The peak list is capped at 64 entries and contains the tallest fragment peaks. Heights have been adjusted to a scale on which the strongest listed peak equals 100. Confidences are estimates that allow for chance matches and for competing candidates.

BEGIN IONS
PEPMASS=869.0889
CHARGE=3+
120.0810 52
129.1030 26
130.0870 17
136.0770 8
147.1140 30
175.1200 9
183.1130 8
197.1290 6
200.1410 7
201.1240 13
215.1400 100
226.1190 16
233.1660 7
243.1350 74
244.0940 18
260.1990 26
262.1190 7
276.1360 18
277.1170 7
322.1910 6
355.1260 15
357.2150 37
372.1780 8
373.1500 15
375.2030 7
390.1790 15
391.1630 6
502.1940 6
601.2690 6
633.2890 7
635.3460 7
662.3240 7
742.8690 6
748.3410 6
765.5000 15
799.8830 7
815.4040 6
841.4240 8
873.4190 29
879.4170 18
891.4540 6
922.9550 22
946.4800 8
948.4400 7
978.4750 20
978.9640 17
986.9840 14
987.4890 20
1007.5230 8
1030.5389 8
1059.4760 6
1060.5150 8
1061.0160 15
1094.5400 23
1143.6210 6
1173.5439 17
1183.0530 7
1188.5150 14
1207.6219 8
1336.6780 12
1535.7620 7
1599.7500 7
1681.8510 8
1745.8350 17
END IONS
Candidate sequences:
* LEENFQVFDFELSKEDM(ox)EVIK, 0.99
Modifications: oxidation on M17
Matched intensity: 75%
Bonds covered: 16 of 20
Observed mass: 2604.245 Da
Order not fixed by the main ion series: L1-E2, D9-F10, E15-D16, E18-V19
Fragment ions:
- 120.08: imm(F)
- 129.10: y1-H2O+
- 130.09: y1-NH3+
- 147.11: y1+
- 183.11: internal-LS-H2O
- 201.12: internal-LS
- 215.14: a2+
- 243.14: b2+
- 244.09: internal-EN
- 260.20: y2+
- 262.12: internal-NF
- 276.14: internal-FQ
- 277.12: internal-FE
- 372.18: b3+
- 373.15: internal-ENF-H2O
- 375.20: internal-FQV
- 390.18: internal-NFQ
- 391.16: internal-ENF
- 633.29: b5+
- 635.35: y5+
- 799.88: y13++
- 841.42: y14-CH4SO++
- 873.42: y14++
- 879.42: y7+
- 922.96: y15++
- 978.48: y16-NH3++
- 986.98: y16++
- 987.49: y16++ isotope
- 1007.52: y8+
- 1030.54: y9-CH4SO+
- 1059.48: b17++
- 1060.52: y17++
- 1061.02: y17++ isotope
- 1094.54: y9+
- 1173.54: b19++
- 1207.62: y10+
- 1336.68: y11+
- 1745.84: y14+

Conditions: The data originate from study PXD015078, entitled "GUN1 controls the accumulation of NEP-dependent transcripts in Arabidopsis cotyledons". The sample material stems from Arabidopsis thaliana. Soluble proteins from ground 6 DAS seedlings in HEPES buffer, short SDS-PAGE, in-gel trypsin digestion; nanoLC on a 40 cm C18 column, 60 min gradient, Q Exactive HF DDA (top 30). The digesting enzyme was trypsin.